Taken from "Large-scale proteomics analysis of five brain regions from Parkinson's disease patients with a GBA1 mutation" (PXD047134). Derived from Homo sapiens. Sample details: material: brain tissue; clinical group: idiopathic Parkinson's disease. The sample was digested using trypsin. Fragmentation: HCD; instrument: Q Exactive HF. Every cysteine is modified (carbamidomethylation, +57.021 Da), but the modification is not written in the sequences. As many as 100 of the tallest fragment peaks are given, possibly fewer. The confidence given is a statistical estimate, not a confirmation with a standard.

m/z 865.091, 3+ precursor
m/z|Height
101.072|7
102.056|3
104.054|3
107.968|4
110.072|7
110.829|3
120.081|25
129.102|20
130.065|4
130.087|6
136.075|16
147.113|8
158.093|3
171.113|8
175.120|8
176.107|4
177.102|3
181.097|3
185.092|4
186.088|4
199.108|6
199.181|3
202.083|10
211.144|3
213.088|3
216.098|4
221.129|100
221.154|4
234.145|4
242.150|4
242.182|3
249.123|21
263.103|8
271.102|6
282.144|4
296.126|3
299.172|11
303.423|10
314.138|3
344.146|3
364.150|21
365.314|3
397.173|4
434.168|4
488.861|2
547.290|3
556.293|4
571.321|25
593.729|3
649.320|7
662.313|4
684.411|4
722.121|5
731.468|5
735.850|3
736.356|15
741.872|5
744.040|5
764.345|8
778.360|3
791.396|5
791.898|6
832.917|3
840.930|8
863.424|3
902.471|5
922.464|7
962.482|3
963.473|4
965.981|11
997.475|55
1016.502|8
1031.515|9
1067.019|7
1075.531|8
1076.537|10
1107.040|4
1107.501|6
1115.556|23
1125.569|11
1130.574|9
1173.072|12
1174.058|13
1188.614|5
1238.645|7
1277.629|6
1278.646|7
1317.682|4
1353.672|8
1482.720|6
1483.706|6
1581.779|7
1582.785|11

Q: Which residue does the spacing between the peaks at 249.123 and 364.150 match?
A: A difference of 115.027 is observed; it matches aspartate (D), residue mass 115.027.

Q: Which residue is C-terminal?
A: Arginine (R).

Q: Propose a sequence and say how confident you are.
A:
1. TFDPTTSYVVEDLKPNTEYAFR: almost certain, 99%

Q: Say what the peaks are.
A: 102.056 (imm E) | 120.081 (imm F) | 136.075 (imm Y) | 158.093 (y1-NH3) | 171.113 (PT-CO internal) | 175.120 (y1) | 181.097 (PT-H2O internal) | 185.092 (DP-CO internal) | 199.108 (PT internal) | 213.088 (DP internal) | 216.098 (NT internal) | 221.129 (a2) | 249.123 (b2) | 263.103 (FD internal) | 344.146 (VED internal) | 364.150 (b3) | 556.293 (y4) | 649.320 (PTTSYV internal) | 741.872 (y12 2+) | 744.040 (y19 3+) | 791.396 (y13 2+) | 791.898 (y13 2+ isotope) | 840.930 (y14 2+) | 922.464 (y15 2+) | 965.981 (y16 2+) | 997.475 (y8) | 1016.502 (y17 2+) | 1067.019 (y18 2+) | 1107.040 (y19-NH3 2+) | 1115.556 (y19 2+) | 1125.569 (y9) | 1173.072 (y20 2+) | 1238.645 (y10) | 1353.672 (y11) | 1482.720 (y12) | 1581.779 (y13) | 1582.785 (y13 isotope)